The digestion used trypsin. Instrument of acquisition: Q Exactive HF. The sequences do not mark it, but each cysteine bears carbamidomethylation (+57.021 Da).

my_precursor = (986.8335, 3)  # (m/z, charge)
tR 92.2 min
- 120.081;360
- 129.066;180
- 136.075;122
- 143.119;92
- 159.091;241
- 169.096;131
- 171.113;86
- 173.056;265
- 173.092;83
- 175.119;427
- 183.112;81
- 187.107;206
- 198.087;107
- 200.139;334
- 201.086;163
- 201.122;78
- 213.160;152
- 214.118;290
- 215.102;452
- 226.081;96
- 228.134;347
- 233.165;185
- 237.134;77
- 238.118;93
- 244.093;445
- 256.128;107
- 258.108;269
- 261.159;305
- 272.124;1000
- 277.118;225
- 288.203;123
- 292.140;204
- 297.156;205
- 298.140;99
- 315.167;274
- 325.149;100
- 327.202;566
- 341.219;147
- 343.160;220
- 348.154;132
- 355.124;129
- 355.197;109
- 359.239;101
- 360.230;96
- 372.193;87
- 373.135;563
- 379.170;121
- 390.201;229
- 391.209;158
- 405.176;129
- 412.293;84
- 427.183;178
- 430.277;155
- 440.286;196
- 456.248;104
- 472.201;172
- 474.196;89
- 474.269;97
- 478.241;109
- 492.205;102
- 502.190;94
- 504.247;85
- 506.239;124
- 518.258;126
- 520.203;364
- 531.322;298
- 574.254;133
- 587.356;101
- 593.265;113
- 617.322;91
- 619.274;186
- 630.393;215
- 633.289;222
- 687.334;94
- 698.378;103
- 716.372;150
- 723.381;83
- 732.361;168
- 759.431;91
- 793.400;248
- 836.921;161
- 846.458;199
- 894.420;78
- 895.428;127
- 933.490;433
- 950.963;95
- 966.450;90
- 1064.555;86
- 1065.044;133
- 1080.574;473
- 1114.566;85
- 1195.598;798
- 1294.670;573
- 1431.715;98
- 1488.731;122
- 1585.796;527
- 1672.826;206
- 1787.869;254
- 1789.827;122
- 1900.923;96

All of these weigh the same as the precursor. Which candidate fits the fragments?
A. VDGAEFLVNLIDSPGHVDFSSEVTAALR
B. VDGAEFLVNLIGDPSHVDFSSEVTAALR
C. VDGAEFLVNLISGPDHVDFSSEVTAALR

The answer is VDGAEFLVNLIDSPGHVDFSSEVTAALR, option A.

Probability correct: 99%
Fragment ions: imm F at 120.081, internal GA at 129.066, internal DG at 173.056, internal TA at 173.092, y1 at 175.119, internal VT-18 at 183.112, a2 at 187.107, internal NL-28 at 200.139, internal AE at 201.086, internal VT at 201.122, internal LV at 213.160, internal VN at 214.118, b2 at 215.102, internal NL at 228.134, internal FL-28 at 233.165, internal HV at 237.134, internal DGA at 244.093, internal GAE at 258.108, internal FL at 261.159, b3 at 272.124, internal EF at 277.118, y2 at 288.203, internal PGH at 292.140, a4 at 315.167, b4-18 at 325.149, internal LVN at 327.202, internal NLI at 341.219, b4 at 343.160, internal AEF at 348.154, y3 at 359.239, internal FLV at 360.230, internal EFL-18 at 372.193, internal DGAE at 373.135, internal SPGH at 379.170, internal EFL at 390.201, internal PGHV at 391.209, internal GAEF at 405.176, y4 at 430.277, internal LVNL at 440.286, internal NLID at 456.248, b5 at 472.201, internal FLVN at 474.269, y5 at 531.322, b6 at 619.274, y6 at 630.393, y13^2 at 716.372, b7 at 732.361, y7 at 759.431, y15^2 at 793.400, y16^2 at 836.921, y8 at 846.458, y17^2 at 894.420, y9 at 933.490, y18^2 at 950.963, y20^2 at 1064.555, y10 at 1080.574, y11 at 1195.598, y12 at 1294.670, y13 at 1431.715, y14 at 1488.731, y15 at 1585.796, y16 at 1672.826, y17 at 1787.869, y18 at 1900.923